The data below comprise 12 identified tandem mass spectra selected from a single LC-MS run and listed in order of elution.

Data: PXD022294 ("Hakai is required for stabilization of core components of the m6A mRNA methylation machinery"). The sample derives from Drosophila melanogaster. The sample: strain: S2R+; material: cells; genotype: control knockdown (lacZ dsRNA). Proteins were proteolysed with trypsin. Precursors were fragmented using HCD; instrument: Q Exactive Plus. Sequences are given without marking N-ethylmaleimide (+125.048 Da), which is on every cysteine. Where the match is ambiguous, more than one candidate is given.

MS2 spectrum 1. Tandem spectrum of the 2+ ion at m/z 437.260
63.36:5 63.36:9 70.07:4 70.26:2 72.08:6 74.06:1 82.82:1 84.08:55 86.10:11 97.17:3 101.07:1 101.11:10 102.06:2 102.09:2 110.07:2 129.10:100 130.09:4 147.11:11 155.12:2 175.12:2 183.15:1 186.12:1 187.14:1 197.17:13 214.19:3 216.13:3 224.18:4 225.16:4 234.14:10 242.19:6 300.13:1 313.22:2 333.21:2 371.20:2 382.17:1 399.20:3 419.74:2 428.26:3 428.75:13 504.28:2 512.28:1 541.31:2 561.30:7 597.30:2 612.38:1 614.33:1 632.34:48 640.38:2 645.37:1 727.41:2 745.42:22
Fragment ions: 72.08 is imm V, 84.08 is imm K-NH3, 86.10 is imm L/I, 101.11 is a1+, 129.10 is y1-H2O+, 130.09 is y1-NH3+, 147.11 is y1+, 214.19 is a2+, 216.13 is y2-H2O+, 224.18 is b2-H2O+, 225.16 is b2-NH3+, 234.14 is y2+, 242.19 is b2+, 300.13 is int(AGGN), 313.22 is b3+, 333.21 is y3+, 428.26 is p-H2O++, 428.75 is p-NH3++, 504.28 is y5+, 541.31 is b6+, 561.30 is y6+, 612.38 is a7+, 614.33 is y7-H2O+, 632.34 is y7+, 640.38 is b7+, 727.41 is b8+, 745.42 is y8+
Candidate: KIAGGNVSK
Reliability: 99%
Formula: C37H68N12O12
Calculated monoisotopic mass: 872.5080 Da
Source protein: Aluminum tubes, isoform G (alt, Q960Y8)

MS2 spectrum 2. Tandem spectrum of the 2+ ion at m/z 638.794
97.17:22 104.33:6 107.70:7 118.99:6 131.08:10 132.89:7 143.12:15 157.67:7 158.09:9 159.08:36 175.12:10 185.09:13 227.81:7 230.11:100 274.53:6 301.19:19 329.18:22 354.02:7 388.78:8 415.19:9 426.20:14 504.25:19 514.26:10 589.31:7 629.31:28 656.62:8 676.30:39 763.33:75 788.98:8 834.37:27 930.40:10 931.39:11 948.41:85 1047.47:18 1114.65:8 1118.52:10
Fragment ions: 131.08 is a2+, 158.09 is y1-NH3+, 159.08 is b2+, 175.12 is y1+, 230.11 is b3+, 301.19 is a4+, 329.18 is b4+, 426.20 is b5-NH3+, 504.25 is y5+, 514.26 is b6+, 676.30 is y7+, 763.33 is y8+, 834.37 is y9+, 930.40 is y10-H2O+, 931.39 is y10-NH3+, 948.41 is y10+, 1047.47 is y11+, 1118.52 is y12+
Candidate: SAAVNASGDGSANR
Reliability: 99%
Formula: C48H81N19O22
Calculated monoisotopic mass: 1275.5804 Da
Source protein: HECT-type E3 ubiquitin transferase (HUWE1, X2JF73)

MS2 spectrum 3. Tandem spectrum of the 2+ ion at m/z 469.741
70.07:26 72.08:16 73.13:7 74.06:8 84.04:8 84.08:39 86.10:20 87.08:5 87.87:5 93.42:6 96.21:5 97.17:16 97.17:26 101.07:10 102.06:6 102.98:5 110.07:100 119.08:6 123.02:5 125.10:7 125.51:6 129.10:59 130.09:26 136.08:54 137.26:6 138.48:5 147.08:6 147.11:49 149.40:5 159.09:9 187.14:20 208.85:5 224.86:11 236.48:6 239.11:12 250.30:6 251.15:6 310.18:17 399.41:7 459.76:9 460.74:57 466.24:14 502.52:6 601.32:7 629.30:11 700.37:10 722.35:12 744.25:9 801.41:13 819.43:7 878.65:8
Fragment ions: 72.08 is imm V, 74.06 is imm T, 84.04 is imm Q-NH3, 84.08 is imm K-NH3, 101.07 is imm Q, 110.07 is imm H, 129.10 is y1-H2O+, 130.09 is y1-NH3+, 136.08 is imm Y, 147.11 is y1+, 239.11 is b2+, 310.18 is y2+, 460.74 is p-H2O++, 466.24 is b4+, 629.30 is b5+, 700.37 is y5+, 801.41 is y6+
Candidate: HTQVYYK
Reliability: 99%
Formula: C44H63N11O12
Calculated monoisotopic mass: 937.4658 Da
Source protein: Midasin (Dmel\CG13185, A8DYB0)

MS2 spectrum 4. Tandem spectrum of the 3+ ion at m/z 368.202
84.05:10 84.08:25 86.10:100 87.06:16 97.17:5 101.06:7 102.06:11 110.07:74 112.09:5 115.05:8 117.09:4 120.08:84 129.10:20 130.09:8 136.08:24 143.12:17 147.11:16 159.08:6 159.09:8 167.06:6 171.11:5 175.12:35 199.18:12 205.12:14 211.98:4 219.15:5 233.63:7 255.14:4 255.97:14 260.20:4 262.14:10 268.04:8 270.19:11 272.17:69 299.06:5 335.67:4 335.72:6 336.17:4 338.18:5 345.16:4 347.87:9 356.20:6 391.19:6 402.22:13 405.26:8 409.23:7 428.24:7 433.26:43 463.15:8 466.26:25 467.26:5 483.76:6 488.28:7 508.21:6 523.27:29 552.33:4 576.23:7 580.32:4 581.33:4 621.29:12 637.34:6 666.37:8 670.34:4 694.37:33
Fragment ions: 86.10 is imm L/I, 87.06 is int(GG-CO), 110.07 is imm H, 112.09 is imm R-NH3, 115.05 is int(GG), 120.08 is imm F, 136.08 is imm Y, 175.12 is y1+, 205.12 is y3++, 233.63 is y4++, 255.14 is y2-NH3+, 262.14 is y5++, 270.19 is b2+, 272.17 is y2+, 335.67 is y6++, 405.26 is a3+, 409.23 is y3+, 433.26 is b3+, 523.27 is y5+, 552.33 is a4+, 580.32 is b4+, 637.34 is b5+, 666.37 is a6+, 670.34 is y6+, 694.37 is b6+
Candidate: RLYFGGHPR
Reliability: 99%
Formula: C51H75N17O11
Calculated monoisotopic mass: 1101.5832 Da

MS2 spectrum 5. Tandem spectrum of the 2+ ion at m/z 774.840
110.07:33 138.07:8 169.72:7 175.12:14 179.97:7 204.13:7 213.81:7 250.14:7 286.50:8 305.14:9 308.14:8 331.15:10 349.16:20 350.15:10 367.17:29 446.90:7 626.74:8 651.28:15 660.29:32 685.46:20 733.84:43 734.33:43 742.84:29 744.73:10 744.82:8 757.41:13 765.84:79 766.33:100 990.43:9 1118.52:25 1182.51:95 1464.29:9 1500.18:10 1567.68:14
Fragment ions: 110.07 is imm H, 175.12 is y1+, 349.16 is b3-H2O+, 350.15 is b3-NH3+, 367.17 is b3+, 651.28 is y10-H2O++, 660.29 is y10++, 742.84 is p-CH4SO++, 765.84 is p-H2O++, 766.33 is p-NH3++, 1118.52 is y9-CH4SO+, 1182.51 is y9+
Candidate: QTHPQFETM[Oxidation]EER
Reliability: 90%
Formula: C64H97N19O24S
Calculated monoisotopic mass: 1547.6675 Da

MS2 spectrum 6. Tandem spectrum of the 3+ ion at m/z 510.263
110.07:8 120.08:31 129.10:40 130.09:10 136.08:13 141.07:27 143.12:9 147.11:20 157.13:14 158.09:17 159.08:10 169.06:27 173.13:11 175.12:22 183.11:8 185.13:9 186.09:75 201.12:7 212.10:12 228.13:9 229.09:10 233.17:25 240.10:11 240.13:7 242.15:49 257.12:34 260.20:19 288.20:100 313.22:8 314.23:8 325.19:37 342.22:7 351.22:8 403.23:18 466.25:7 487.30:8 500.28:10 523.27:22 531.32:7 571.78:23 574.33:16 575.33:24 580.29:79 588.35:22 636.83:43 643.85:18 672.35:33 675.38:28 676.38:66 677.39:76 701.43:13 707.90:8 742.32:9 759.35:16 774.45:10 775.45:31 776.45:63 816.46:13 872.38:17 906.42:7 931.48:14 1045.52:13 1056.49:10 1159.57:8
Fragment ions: 157.13 is int(AL-CO), 158.09 is a2+, 169.06 is b2-NH3+, 175.12 is y1+, 185.13 is int(AL), 186.09 is b2+, 228.13 is int(LN), 229.09 is int(NN), 240.10 is b3-NH3+, 257.12 is b3+, 288.20 is y2+, 351.22 is y6++, 403.23 is y3+, 466.25 is y8++, 523.27 is y9++, 571.78 is y10-NH3++, 580.29 is y10++, 588.35 is y5+, 636.83 is y11++, 672.35 is y12++, 701.43 is y6+, 816.46 is y7+, 931.48 is y8+, 1045.52 is y9+, 1159.57 is y10+
Candidate: ANALNNDDLGKDLR
Reliability: 99%
Formula: C62H105N21O24
Calculated monoisotopic mass: 1527.7641 Da
Source protein: Spectrin alpha chain (alpha-Spec, P13395)

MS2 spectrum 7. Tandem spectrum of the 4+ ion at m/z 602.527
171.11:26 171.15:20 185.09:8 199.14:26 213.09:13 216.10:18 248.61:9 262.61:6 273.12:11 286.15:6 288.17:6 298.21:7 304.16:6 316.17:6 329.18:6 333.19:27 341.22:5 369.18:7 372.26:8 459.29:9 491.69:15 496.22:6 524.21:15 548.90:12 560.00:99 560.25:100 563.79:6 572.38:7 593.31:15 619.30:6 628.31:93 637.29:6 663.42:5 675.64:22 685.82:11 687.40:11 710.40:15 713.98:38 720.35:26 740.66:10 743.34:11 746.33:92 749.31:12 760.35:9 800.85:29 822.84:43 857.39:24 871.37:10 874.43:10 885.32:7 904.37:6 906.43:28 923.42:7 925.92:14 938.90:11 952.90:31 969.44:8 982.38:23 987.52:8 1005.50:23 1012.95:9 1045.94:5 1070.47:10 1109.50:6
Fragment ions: 171.11 is b2+, 316.17 is y2-NH3+, 333.19 is y2+, 524.21 is int(PDSSH), 560.00 is y18++++, 560.25 is y18++++ iso1, 563.79 is y8++, 593.31 is y4+, 619.30 is y9-H2O++, 628.31 is y9++, 637.29 is int(PDSSHL), 675.64 is y16+++, 685.82 is y10++, 713.98 is y17+++, 743.34 is y11++, 746.33 is y18+++, 800.85 is y12++, 857.39 is y13++, 925.92 is y14++, 969.44 is y15++, 1012.95 is y16++, 1070.47 is y17++
Candidate: AVPDSSHLDDDERTEFPYWK
Reliability: 99%
Formula: C107H151N27O37
Calculated monoisotopic mass: 2406.0764 Da
Source protein: GH01576p (msk, Q86NK4)

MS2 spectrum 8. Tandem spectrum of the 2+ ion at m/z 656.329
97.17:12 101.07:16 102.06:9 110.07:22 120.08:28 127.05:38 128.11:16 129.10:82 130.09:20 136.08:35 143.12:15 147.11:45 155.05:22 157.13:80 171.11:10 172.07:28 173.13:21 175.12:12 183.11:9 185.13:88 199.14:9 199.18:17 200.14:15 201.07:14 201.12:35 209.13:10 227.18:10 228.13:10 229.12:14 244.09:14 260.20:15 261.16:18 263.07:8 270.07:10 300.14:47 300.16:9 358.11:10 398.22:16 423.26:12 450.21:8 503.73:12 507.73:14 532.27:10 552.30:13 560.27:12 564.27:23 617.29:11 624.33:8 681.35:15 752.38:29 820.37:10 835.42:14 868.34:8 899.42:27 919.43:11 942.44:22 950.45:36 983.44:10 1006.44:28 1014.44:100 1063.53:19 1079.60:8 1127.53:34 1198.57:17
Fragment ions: 102.06 is imm E, 129.10 is y1-H2O+, 130.09 is y1-NH3+, 136.08 is imm Y, 147.11 is y1+, 157.13 is a2+, 185.13 is b2+, 201.12 is int(ID-CO), 229.12 is int(ID), 260.20 is y2+, 263.07 is int(DM[Oxidation]), 300.16 is int(AID), 423.26 is y3+, 450.21 is y7++, 507.73 is y8++, 532.27 is y9-CH4SO++, 552.30 is y4+, 564.27 is y9++, 624.33 is p-CH4SO++, 681.35 is y5+, 752.38 is y6+, 835.42 is y7-CH4SO+, 899.42 is y7+, 950.45 is y8-CH4SO+, 1014.44 is y8+, 1063.53 is y9-CH4SO+, 1127.53 is y9+, 1198.57 is y10+
Candidate: LAIDM[Oxidation]AEEYLK
Reliability: 99%
Formula: C58H94N12O20S
Calculated monoisotopic mass: 1310.6428 Da

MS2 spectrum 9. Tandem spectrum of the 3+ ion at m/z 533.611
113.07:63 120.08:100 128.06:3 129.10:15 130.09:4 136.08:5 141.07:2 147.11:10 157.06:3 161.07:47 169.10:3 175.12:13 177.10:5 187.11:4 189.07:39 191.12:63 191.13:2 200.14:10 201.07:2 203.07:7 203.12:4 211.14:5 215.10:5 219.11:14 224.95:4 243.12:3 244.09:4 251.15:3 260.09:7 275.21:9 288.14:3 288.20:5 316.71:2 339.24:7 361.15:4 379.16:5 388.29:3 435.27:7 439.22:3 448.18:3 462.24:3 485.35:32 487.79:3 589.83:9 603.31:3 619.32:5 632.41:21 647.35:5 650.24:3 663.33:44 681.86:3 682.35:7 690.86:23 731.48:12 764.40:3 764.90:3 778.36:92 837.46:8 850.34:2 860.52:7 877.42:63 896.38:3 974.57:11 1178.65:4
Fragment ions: 120.08 is imm F, 129.10 is y1-H2O+, 130.09 is y1-NH3+, 147.11 is y1+, 191.12 is a2+, 203.07 is int(SD), 211.14 is int(PL), 219.11 is b2+, 244.09 is int(NE), 260.09 is int(SDG), 275.21 is y2+, 288.14 is b3-H2O+, 316.71 is y5++, 339.24 is int(PLK), 388.29 is y3+, 448.18 is int(GFNE), 485.35 is y4+, 487.79 is y8++, 589.83 is y10++, 632.41 is y5+, 647.35 is y11++, 681.86 is y12-H2O++, 682.35 is y12-NH3++, 690.86 is y12++, 731.48 is y6+, 764.40 is y13++, 764.90 is y13++ iso1, 850.34 is b8-H2O+, 860.52 is y7+, 974.57 is y8+, 1178.65 is y10+
Candidate: AFSDGFNEVFPLKK
Reliability: 99%
Formula: C76H111N17O21
Calculated monoisotopic mass: 1597.8140 Da
Source protein: E3 ubiquitin-protein ligase Ufd4 (Ufd4, Q9VL06)
Another precursor seems to contribute: GMVDCFIR [z=2] - 175.12 is y1+, 189.07 is b2+, 288.20 is y2+, 435.27 is y3+, 663.33 is y4+, 778.36 is y5+, 877.42 is y6+

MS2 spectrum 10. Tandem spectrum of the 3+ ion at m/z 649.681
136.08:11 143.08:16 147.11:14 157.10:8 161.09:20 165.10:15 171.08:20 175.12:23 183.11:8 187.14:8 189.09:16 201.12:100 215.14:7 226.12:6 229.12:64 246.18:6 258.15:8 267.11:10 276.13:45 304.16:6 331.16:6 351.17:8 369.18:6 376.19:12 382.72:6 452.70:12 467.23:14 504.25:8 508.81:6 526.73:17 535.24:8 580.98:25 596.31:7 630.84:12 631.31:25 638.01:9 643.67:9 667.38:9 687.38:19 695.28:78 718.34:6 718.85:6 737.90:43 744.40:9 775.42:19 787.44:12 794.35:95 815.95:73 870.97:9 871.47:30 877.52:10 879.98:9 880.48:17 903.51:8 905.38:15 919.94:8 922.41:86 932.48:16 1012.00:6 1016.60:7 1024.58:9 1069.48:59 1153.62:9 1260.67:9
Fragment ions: 147.11 is y1+, 161.09 is a2+, 171.08 is b2-H2O+, 189.09 is b2+, 246.18 is y2+, 258.15 is int(GVT), 508.81 is y9++, 630.84 is y11++, 643.67 is p-H2O+++, 737.90 is y13++, 775.42 is y7+, 787.44 is y14++, 815.95 is y15++, 870.97 is y16-H2O++, 871.47 is y16-NH3++, 879.98 is y16++, 880.48 is y16++ iso1, 903.51 is y8+, 1016.60 is y9+, 1260.67 is y11+
Candidate: STQGVTLDEIKSAEELVK
Reliability: 99%
Formula: C83H143N21O32
Calculated monoisotopic mass: 1946.0208 Da
Another precursor seems to contribute: DLFQVCYER [z=2] - 175.12 is y1+, 229.12 is b2+, 304.16 is y2+, 376.19 is b3+, 467.23 is y3+, 504.25 is b4+, 695.28 is y4+, 794.35 is y5+, 922.41 is y6+, 1069.48 is y7+

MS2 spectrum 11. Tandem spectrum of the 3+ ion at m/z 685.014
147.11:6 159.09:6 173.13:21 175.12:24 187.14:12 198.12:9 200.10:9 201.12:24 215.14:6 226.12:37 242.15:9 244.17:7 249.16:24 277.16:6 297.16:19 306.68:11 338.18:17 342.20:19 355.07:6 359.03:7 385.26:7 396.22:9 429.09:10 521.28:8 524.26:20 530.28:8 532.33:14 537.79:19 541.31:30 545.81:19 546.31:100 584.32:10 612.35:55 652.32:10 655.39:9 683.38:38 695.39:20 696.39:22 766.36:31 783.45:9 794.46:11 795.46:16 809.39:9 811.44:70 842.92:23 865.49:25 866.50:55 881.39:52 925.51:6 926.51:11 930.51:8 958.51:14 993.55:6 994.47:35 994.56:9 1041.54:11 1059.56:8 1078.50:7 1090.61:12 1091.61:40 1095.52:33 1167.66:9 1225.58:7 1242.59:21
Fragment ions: 159.09 is imm W, 175.12 is y1+, 187.14 is int(TL-CO), 200.10 is int(AQ), 215.14 is int(TL), 242.15 is int(VAA), 306.68 is b6++, 338.18 is y2+, 342.20 is b7++, 521.28 is b10-H2O++, 524.26 is y3+, 530.28 is b10++, 541.31 is b5+, 612.35 is b6+, 652.32 is y4+, 655.39 is a7+, 683.38 is b7+, 766.36 is y5+, 783.45 is a8+, 811.44 is b8+, 881.39 is y6+, 930.51 is a9+, 958.51 is b9+, 994.47 is y7+, 1041.54 is b10-H2O+, 1059.56 is b10+, 1078.50 is y8-NH3+, 1095.52 is y8+, 1225.58 is y9-NH3+, 1242.59 is y9+
Candidate: RGDLVAAQFTLDNQWYR
Reliability: 99%
Formula: C92H137N27O27
Calculated monoisotopic mass: 2052.0177 Da
Source protein: Staphylococcal nuclease domain-containing protein 1 (Tudor-SN, Q9W0S7)

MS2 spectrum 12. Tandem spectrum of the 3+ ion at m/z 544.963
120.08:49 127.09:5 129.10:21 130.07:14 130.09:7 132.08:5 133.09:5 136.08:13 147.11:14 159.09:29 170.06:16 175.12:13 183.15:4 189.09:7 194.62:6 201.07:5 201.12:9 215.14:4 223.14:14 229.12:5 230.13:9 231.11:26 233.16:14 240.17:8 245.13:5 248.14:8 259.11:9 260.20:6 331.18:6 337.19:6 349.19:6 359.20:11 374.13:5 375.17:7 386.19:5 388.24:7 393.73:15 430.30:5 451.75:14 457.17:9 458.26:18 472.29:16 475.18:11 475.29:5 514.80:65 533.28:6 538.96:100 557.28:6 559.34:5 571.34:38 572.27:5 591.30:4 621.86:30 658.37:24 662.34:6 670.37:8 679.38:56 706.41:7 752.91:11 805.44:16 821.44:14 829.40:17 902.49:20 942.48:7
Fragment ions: 120.08 is imm F, 175.12 is y1+, 194.62 is y3++, 215.14 is int(TL), 248.14 is a2+, 259.11 is b2-NH3+, 337.19 is y6++, 374.13 is b3-NH3+, 388.24 is y3+, 393.73 is y7++, 458.26 is y8++, 475.18 is b4-NH3+, 514.80 is y9++, 538.96 is p-H2O+++, 557.28 is y5-NH3+, 571.34 is y10++, 621.86 is y11++, 670.37 is y12-H2O++, 679.38 is y12++, 752.91 is y13++
Candidate: QFDTLLELVADRGR
Reliability: 99%
Formula: C71H117N21O23
Calculated monoisotopic mass: 1631.8631 Da